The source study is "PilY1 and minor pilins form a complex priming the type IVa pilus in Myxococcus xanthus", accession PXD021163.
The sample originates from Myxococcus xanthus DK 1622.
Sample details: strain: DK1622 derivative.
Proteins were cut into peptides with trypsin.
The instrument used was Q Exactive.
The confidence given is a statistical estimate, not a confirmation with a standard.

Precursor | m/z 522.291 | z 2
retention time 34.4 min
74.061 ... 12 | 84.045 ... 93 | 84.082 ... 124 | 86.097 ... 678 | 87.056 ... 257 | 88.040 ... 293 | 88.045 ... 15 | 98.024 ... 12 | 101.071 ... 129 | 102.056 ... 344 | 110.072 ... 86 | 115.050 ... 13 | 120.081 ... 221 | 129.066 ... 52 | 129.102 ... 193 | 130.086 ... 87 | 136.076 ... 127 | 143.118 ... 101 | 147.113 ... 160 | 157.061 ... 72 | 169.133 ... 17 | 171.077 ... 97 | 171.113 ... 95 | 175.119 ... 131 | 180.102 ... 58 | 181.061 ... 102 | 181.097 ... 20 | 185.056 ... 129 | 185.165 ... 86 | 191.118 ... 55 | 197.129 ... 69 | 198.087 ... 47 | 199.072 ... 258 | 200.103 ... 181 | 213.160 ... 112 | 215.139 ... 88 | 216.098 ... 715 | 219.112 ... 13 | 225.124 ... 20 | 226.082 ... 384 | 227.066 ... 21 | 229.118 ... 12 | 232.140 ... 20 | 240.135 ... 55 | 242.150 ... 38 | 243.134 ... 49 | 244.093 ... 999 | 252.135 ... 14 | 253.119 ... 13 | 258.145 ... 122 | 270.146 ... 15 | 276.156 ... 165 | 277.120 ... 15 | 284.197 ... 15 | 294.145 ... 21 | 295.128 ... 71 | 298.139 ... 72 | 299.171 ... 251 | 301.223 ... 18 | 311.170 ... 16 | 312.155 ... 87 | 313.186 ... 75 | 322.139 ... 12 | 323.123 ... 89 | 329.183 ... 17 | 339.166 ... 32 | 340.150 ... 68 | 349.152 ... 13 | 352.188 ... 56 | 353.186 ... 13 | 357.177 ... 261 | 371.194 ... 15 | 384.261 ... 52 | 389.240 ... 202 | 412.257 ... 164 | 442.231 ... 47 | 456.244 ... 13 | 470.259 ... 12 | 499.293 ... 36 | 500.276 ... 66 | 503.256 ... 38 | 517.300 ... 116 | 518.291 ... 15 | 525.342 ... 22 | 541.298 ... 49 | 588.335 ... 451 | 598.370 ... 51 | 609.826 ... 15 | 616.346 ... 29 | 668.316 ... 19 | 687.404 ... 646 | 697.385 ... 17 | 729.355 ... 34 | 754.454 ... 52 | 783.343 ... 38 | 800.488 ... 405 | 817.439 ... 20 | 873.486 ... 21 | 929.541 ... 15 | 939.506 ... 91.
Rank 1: NEIVAQIEK - 0.99
Modified residues: none | Chemical formula: C45H78N12O16 | Share of listed intensity explained: 72% | Cleavages seen: 7 of 8 | Residues the ladder does not order: N1-E2
Matched peaks:
| m/z | ion |
|---|---|
| 84.045 | imm. E-H2O |
| 84.082 | imm. K-NH3 |
| 86.097 | imm. L/I |
| 87.056 | a1 |
| 101.071 | imm. Q |
| 102.056 | imm. E |
| 129.102 | y1-H2O |
| 130.086 | y1-NH3 |
| 143.118 | int VA-CO |
| 147.113 | y1 |
| 171.113 | int VA |
| 185.165 | int IV-CO |
| 200.103 | int AQ |
| 213.160 | int IV |
| 215.139 | int EI-CO |
| 216.098 | a2 |
| 225.124 | int EI-H2O |
| 226.082 | b2-H2O |
| 227.066 | b2-NH3 |
| 242.150 | int QI |
| 243.134 | int EI |
| 244.093 | b2 |
| 258.145 | y2-H2O |
| 276.156 | y2 |
| 284.197 | int IVA |
| 299.171 | int VAQ |
| 313.186 | int AQI |
| 329.183 | a3 |
| 339.166 | b3-H2O |
| 340.150 | b3-NH3 |
| 357.177 | b3 |
| 371.194 | int QIE |
| 389.240 | y3 |
| 412.257 | int IVAQ |
| 442.231 | int AQIE |
| 456.244 | b4 |
| 499.293 | y4-H2O |
| 500.276 | y4-NH3 |
| 517.300 | y4 |
| 588.335 | y5 |
| 687.404 | y6 |
| 800.488 | y7 |